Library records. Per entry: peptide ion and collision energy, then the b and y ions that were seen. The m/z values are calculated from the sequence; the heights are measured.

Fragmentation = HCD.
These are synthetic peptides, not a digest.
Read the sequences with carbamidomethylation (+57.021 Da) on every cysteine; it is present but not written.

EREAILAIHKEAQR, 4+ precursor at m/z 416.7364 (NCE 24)
175.119 10 y1
243.619 30 b4^2+
294.503 30 y7^3+
300.161 30 b5^2+
316.180 20 y5^2+
318.182 70 y8^3+
355.877 270 y9^3+
356.703 20 b6^2+
374.215 20 y3
384.709 310 y6^2+
393.572 20 y10^3+
415.194 40 b3
441.251 290 y7^2+
476.770 989 y8^2+
486.231 509 b4
503.257 50 y4
533.312 999 y9^2+
589.854 40 y10^2+
599.315 350 b5
631.352 60 y5
712.399 30 b6
768.411 20 y6
783.436 10 b7

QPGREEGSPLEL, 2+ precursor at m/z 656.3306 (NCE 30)
132.102 718 y1
226.119 62 b2
261.145 500 y2
374.229 62 y3
439.241 62 b4
469.720 281 b9^2+
471.281 999 y4
526.262 187 b10^2+
558.313 219 y5
568.284 312 b5
590.783 624 b11^2+
592.301 94 y11^2+
615.335 62 y6
697.326 94 b6
744.377 62 y7
754.348 94 b7
841.380 687 b8
1051.517 749 b10
1086.543 187 y10
1180.559 187 b11
1183.595 62 y11

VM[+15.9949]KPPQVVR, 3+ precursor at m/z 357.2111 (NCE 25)
175.119 50 y1
247.111 50 b2
274.187 100 y2
299.687 40 y5^2+
348.214 599 y6^2+
349.189 10 b6^2+
373.256 220 y3
412.261 490 y7^2+
472.259 20 b4
485.779 909 y8^2+
501.314 60 y4
598.367 180 y5
695.420 999 y6

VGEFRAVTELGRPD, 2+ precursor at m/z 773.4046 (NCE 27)
134.045 20 y1
157.097 20 b2
231.098 300 y2
286.140 50 b3
387.199 20 y3
444.220 50 y4
495.256 20 b9^2+
557.304 260 y5
589.309 80 b5
630.838 999 y11^2+
658.359 919 b12^2+
686.347 30 y6
695.360 30 y12^2+
706.886 170 b13^2+
723.870 30 y13^2+
759.415 40 b7
787.394 110 y7
860.462 20 b8
886.463 70 y8
957.500 110 y9
989.505 180 b9
1102.589 40 b10
1159.611 40 b11

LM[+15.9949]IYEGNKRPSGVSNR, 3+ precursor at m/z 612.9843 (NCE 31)
175.119 30 y1
261.127 220 b2
374.211 50 b3
436.738 20 y8^2+
500.786 20 y9^2+
557.807 10 y10^2+
586.318 220 y11^2+
650.839 260 y12^2+
716.369 80 y7
732.371 729 y13^2+
788.913 999 y14^2+
862.431 70 y15^2+

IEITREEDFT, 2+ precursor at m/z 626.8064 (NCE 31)
243.134 999 b2
356.218 50 b3
449.201 30 y7^2+
457.266 20 b4
505.743 10 y8^2+
796.347 320 y6
897.395 729 y7
1010.479 639 y8
1139.521 170 y9

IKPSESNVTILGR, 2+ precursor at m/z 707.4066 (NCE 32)
175.119 30 y1
232.140 40 y2
242.186 90 b2
345.224 50 y3
458.309 40 y4
559.356 140 y5
586.817 549 y11^2+
642.346 20 b6
650.865 160 y12^2+
658.425 50 y6
772.468 70 y7
859.500 150 y8
988.542 130 y9
1075.574 210 y10
1172.627 999 y11

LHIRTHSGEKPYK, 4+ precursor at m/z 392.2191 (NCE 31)
147.113 450 y1
204.118 470 y3^2+
222.127 20 y5^3+
251.150 869 b2
260.671 30 b4^2+
268.166 30 y4^2+
301.503 20 b8^3+
310.176 539 y2
344.518 10 b9^3+
361.198 40 y6^2+
379.725 120 b6^2+
387.216 30 b10^3+
401.547 30 y10^3+
404.714 120 y7^2+
407.229 929 y3
419.567 40 b11^3+
423.241 70 b7^2+
439.242 579 y11^3+
451.751 150 b8^2+
473.243 110 y8^2+
473.921 60 b12^3+
484.928 999 y12^3+
516.273 300 b9^2+
520.335 30 b4
535.324 80 y4
580.320 90 b10^2+
601.817 70 y10^2+
621.383 20 b5
658.359 140 y11^2+
664.366 50 y5
721.388 100 y6
758.442 50 b6
808.420 90 y7
902.495 30 b8
1031.538 30 b9

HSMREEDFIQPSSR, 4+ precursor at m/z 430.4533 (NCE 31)
175.119 90 y1
223.622 100 y4^2+
225.098 30 b2
262.151 40 y2
349.183 140 y3
385.666 20 b6^2+
443.180 999 b7^2+
446.236 989 y4
516.714 629 b8^2+
573.256 70 b9^2+
574.294 50 y5
885.352 210 b7
1032.420 190 b8

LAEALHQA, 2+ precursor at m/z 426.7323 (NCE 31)
185.128 799 b2
218.114 190 y2
314.171 80 b3
355.172 999 y3
468.257 400 y4
539.294 430 y5
668.336 519 y6
739.373 689 y7

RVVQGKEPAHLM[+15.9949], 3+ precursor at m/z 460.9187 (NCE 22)
166.053 310 y1
242.156 30 b4^2+
256.177 20 b2
279.137 390 y2
292.647 160 y5^2+
334.714 90 b6^2+
355.245 120 b3
357.168 30 y6^2+
399.235 999 b7^2+
416.196 70 y3
421.215 70 y7^2+
447.761 30 b8^2+
449.726 70 y8^2+
483.304 260 b4
487.233 20 y4
540.325 230 b5
551.809 809 b10^2+
584.286 599 y5
608.352 400 b11^2+
612.824 10 y11^2+
668.420 120 b6
713.329 180 y6
797.463 40 b7
898.445 20 y8

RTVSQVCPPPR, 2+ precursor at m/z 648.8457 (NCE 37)
175.119 300 y1
258.156 40 b2
272.172 130 y2
286.661 60 b5^2+
336.195 170 b6^2+
369.224 130 y3
416.211 190 b7^2+
444.257 90 b4
464.737 40 b8^2+
466.277 659 y4
561.790 40 b10^2+
572.315 350 b5
626.308 230 y5
671.383 549 b6
725.376 170 y6
831.414 999 b7
853.435 100 y7
928.467 100 b8
940.467 350 y8
1039.535 330 y9
1122.572 80 b10
1140.583 609 y10